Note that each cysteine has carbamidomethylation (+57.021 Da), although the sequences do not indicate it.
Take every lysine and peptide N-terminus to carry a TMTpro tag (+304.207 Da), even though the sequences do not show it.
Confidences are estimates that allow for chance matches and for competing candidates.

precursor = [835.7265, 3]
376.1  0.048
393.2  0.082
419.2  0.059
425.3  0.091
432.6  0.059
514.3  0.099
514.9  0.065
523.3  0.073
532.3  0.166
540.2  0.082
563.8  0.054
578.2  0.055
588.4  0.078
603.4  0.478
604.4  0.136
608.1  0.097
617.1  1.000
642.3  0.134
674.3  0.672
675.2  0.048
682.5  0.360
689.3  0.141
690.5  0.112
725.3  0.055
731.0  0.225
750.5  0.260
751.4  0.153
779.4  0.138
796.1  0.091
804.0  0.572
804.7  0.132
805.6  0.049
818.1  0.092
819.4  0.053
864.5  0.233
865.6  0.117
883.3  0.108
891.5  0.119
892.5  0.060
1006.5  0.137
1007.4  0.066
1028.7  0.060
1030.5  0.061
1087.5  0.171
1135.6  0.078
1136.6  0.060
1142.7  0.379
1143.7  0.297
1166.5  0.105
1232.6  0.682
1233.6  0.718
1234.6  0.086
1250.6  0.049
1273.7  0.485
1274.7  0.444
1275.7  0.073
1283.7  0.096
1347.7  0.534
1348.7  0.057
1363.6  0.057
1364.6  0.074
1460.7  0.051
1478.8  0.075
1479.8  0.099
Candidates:
* NIAFNYDMPEDSDTYLHR, 99%
Molecular formula: C104[13C]7H162N26[15N]2O36S
Theoretical neutral mass: 2504.1603 Da
Cleavages seen: 15 of 17
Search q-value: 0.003
Protein's organism: Homo sapiens
Observed mass: 2504.158 Da
Stretches of unproven order: S12-D13, L16-H17
What each peak is: b1 at 419.2, y3 at 425.3, b2 at 532.3, y4 at 588.4, b3 at 603.4, b3 isotope at 604.4, y10-H2O^2 at 608.1, y10^2 at 617.1, y11^2 at 682.5, y5 at 689.3, y12-H2O^2 at 731.0, b4 at 750.5, b4 isotope at 751.4, b5 at 864.5, b5 isotope at 865.6, y7 at 891.5, y7 isotope at 892.5, y8 at 1006.5, y8 isotope at 1007.4, y9 at 1135.6, y9 isotope at 1136.6, b7 at 1142.7, b7 isotope at 1143.7, b17^2 at 1166.5, y10 at 1232.6, b8 at 1273.7, b8 isotope at 1274.7, y11 at 1363.6, y12-H2O at 1460.7, y12 at 1478.8

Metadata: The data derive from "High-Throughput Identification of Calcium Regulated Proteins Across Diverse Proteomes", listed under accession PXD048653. The biological source of the sample is Homo sapiens. Experimental condition: strain: HEK293T; material: cell lysate, soluble fraction after heating; treatment: thermal gradient 42-62 °C (PISA); fraction: 2. Digestion enzyme: trypsin. Data were collected with CID fragmentation on Orbitrap Eclipse. Fragments were measured at unit resolution, so match them within 0.5 m/z.